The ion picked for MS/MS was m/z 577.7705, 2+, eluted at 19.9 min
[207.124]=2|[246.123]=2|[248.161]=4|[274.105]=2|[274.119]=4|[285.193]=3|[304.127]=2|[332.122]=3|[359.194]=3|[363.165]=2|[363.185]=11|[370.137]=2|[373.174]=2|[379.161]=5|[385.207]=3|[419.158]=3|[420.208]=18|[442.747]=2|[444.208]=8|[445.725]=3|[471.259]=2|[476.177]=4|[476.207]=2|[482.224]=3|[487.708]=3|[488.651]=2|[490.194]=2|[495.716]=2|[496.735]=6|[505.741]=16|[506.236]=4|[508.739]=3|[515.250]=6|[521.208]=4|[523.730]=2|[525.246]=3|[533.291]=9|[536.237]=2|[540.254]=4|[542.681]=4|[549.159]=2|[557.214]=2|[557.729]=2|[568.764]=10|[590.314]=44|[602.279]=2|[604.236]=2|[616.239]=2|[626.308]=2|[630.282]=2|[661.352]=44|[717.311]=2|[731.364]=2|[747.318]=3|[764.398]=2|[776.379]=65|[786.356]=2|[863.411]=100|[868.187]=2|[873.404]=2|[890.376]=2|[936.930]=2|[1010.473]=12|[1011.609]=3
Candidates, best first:
1. GSFSDAGLGDTK, high
Modified residues: none
Chemical formula: C48H75N13O20
Calculated monoisotopic mass: 1153.5251 Da
Precursor mass error: +1.1 ppm
Backbone bonds with an ion: 9 of 11
Protein: Thyroid hormone receptor-associated protein 3 (THRAP3, A0A4X1VYM7)
Protein positions: 377-388
Ion assignments:
- y9, 863.411
- y8, 776.379
- y6, 590.314
- y7, 661.352
- y4, 420.208
- y10 2+, 505.741
- y10, 1010.473
- y3, 363.185
- p-H2O 2+, 568.764
- y5, 533.291
- y10-H2O 2+, 496.735
- b4, 379.161
- y2, 248.161
- b3-H2O, 274.119
- y11-H2O 2+, 540.254
- b5-H2O, 476.177
- int(SDA), 274.105
- b7-H2O, 604.236
- b8-H2O, 717.311

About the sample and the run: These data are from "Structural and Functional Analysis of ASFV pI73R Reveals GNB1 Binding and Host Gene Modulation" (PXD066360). Sample from Sus scrofa domesticus. Experimental condition: strain: WSL (wild boar lung cell line); material: cells; genotype: overexpression of ASFV pI73R-GFP. Peptides were produced with trypsin as the protease. Instrument of acquisition: timsTOF Pro.